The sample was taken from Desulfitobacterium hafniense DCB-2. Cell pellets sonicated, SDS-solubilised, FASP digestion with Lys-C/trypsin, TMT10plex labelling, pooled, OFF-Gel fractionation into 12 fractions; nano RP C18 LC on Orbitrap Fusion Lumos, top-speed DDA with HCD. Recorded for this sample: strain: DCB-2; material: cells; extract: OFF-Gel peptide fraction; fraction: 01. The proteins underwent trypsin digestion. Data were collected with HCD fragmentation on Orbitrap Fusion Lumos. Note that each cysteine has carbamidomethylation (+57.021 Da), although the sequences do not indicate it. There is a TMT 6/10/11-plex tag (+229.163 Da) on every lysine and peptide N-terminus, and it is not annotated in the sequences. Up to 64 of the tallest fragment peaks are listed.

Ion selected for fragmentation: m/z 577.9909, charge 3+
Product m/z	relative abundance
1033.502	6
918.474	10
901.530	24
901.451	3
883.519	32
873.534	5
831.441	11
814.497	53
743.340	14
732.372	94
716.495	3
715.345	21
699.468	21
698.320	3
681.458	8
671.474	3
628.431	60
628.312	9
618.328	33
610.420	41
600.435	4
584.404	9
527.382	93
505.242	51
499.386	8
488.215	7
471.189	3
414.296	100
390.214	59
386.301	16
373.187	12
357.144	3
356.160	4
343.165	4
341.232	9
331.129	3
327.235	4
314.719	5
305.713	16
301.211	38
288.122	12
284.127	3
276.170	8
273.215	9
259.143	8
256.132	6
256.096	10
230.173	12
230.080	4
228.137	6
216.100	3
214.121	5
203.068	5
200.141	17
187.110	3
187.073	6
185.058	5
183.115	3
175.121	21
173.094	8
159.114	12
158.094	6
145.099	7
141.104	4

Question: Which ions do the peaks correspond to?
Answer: 145.099 [int(TA-CO)]; 158.094 [y1-NH3]; 159.114 [int(SV-CO)]; 173.094 [int(TA)]; 175.121 [y1]; 185.058 [int(DS-H2O)]; 187.073 [int(AD)]; 187.110 [int(SV)]; 200.141 [int(NI-CO)]; 203.068 [int(DS)]; 214.121 [int(VN)]; 216.100 [int(NT)]; 228.137 [int(NI)]; 230.080 [int(DN)]; 230.173 [tag ion]; 259.143 [y2-NH3]; 273.215 [a1]; 276.170 [y2]; 288.122 [int(TAD)]; 301.211 [b1]; 331.129 [int(DNT)]; 343.165 [int(NID)]; 373.187 [y3-NH3]; 386.301 [a2]; 390.214 [y3]; 414.296 [b2]; 488.215 [y4-NH3]; 499.386 [a3]; 505.242 [y4]; 527.382 [b3]; 600.435 [a4]; 610.420 [b4-H2O]; 618.328 [y5]; 628.431 [b4]; 671.474 [a5]; 681.458 [b5-H2O]; 699.468 [b5]; 715.345 [y6-NH3]; 732.372 [y6]; 814.497 [b6]; 831.441 [y7]; 873.534 [a7]; 883.519 [b7-H2O]; 901.451 [y8-NH3]; 901.530 [b7]; 918.474 [y8]; 1033.502 [y9]

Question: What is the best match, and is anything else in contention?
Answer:
#1 AIITADSVNIDNTR (confidence 0.99)

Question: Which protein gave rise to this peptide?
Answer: Uroporphyrinogen decarboxylase (URO-D) domain-containing protein (Dhaf_3885, B8FSB3), residues 356 to 369.

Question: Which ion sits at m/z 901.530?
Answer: m/z 901.530 corresponds to b7, i.e. the first 7 residues (AIITADS), charge 1+.

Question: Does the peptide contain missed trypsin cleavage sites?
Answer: No, none.